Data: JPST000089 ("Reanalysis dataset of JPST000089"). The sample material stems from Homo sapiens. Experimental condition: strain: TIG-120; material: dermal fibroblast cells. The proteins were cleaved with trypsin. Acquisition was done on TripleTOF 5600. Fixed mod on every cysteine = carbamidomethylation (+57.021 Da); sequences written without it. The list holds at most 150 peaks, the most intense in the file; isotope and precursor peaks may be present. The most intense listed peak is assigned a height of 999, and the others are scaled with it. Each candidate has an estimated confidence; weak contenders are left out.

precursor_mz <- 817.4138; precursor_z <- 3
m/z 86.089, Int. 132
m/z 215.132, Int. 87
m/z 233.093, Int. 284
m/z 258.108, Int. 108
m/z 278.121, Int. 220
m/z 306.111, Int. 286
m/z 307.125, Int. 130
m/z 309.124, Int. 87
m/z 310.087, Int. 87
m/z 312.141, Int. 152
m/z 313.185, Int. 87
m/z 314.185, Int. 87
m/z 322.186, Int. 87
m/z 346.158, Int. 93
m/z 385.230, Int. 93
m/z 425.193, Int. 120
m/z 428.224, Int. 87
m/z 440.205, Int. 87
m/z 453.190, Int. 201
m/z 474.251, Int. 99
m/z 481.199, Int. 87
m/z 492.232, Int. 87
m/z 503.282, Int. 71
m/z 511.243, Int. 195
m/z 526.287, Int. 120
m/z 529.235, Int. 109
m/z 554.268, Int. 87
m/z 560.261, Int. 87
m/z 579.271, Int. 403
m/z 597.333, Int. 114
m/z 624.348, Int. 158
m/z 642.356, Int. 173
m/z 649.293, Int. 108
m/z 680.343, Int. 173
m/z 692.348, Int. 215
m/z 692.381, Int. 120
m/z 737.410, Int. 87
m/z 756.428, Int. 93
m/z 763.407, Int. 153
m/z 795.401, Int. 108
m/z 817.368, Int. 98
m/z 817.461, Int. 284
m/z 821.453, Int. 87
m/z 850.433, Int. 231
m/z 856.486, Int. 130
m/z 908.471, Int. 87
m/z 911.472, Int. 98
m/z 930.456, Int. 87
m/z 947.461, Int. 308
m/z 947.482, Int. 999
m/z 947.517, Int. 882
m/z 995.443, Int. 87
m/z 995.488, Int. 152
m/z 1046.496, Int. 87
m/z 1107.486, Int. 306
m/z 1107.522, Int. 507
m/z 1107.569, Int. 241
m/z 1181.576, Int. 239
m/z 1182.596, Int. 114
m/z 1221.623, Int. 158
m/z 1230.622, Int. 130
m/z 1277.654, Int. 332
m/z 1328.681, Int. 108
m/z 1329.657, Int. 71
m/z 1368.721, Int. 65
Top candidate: AIQESLLTSTEGLCPSALSETSR
Reliability: 99%
Modified residues: only the fixed ones; Calculated mass: 2449.2006 Da; Precursor mass error: +7.7 ppm; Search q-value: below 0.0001; Protein: Ankyrin repeat domain-containing protein 13A (ANKRD13A, Q8IZ07); Location: 527-549; Neutral mass: 2449.220 Da
Matched peaks: b(3) 313.185, y(9)^2+ 474.251, y(4) 492.232, b(5)-H2O 511.243, y(10)^2+ 554.268, y(5) 579.271, b(6)-H2O 624.348, b(6) 642.356, y(6) 692.348, b(7)-H2O 737.410, y(7) 763.407, y(8) 850.433, b(8) 856.486, y(9)-NH3 930.456, y(9) 947.482, y(10) 1107.522, y(22)-NH3^2+ 1181.576, b(12) 1230.622